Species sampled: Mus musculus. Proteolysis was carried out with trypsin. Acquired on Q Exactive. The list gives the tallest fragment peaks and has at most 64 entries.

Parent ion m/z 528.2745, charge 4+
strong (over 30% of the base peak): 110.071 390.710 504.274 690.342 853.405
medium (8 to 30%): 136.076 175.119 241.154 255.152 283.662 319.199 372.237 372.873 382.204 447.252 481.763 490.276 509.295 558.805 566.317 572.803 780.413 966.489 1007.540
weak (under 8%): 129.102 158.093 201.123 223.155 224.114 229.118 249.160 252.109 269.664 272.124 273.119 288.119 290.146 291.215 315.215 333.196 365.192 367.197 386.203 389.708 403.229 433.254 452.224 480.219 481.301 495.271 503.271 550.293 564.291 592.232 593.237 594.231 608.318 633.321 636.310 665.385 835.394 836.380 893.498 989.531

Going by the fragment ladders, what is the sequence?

Precursor m/z = 528.2745, charge = 4+, neutral mass = 2109.069 Da.

From the C-terminus, the y series, with water plus one proton (19.018) as its origin:
y1 175.119: +156.101 = R
y2 290.146: +115.027 = D
y3 403.229: +113.083 = L/I
y4 504.274: +101.045 = T
y5 633.321: +129.047 = E
y6 690.342: +57.021 = G
y7 853.405: +163.063 = Y
y8 966.489: +113.084 = L/I
Intact peptide (MH+) less the final y ion: 1143.59 = unidentified residues

b series | from N-terminus | start H+ (1.007):
b2 315.215: +314.208 = maybe A + V, or G + L/I, after taking off the terminal +144.10; order not shown
b3 372.237: +57.022 = G
b4 509.295: +137.058 = H
b5 566.317: +57.022 = G
b6 665.385: +99.068 = V
b7 780.413: +115.028 = D
b8 893.498: +113.085 = L/I
b9 1007.540: +114.042 = N

Between the cleavages of b 1007.540 and y 966.489, by the precursor mass: 137.05 = H

Together the steps give [gap 314.208]GHGVDLNHLYGETLDR, with each open stretch written as its mass. Mass does not tell L from I, so L stands for either.

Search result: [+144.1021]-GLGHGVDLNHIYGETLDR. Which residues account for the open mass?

- [+144.1021]-GL: calculated 314.208, observed 314.208
The whole peptide comes to 2109.073 Da, against 2109.069 measured.

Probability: 99%
What each peak is:
110.071 → imm H
136.076 → imm Y
158.093 → y1-NH3
175.119 → y1
201.123 → internal-DL-CO
224.114 → internal-NH-CO
229.118 → internal-DL
252.109 → internal-NH
255.152 → b4++
272.124 → internal-GVD
273.119 → y2-NH3
283.662 → b5++
288.119 → internal-GET
290.146 → y2
315.215 → b2
333.196 → b6++
365.192 → internal-LNH
372.237 → b3
382.204 → b10+++
386.203 → y3-NH3
390.710 → b7++
403.229 → y3
447.252 → b8++
480.219 → internal-DLNH
481.301 → a4
495.271 → b9-H2O++
504.274 → y4
509.295 → b4
564.291 → b10-NH3++
566.317 → b5
572.803 → b10++
633.321 → y5
665.385 → b6
690.342 → y6
780.413 → b7
835.394 → y7-H2O
836.380 → y7-NH3
853.405 → y7
893.498 → b8
966.489 → y8
989.531 → b9-H2O
1007.540 → b9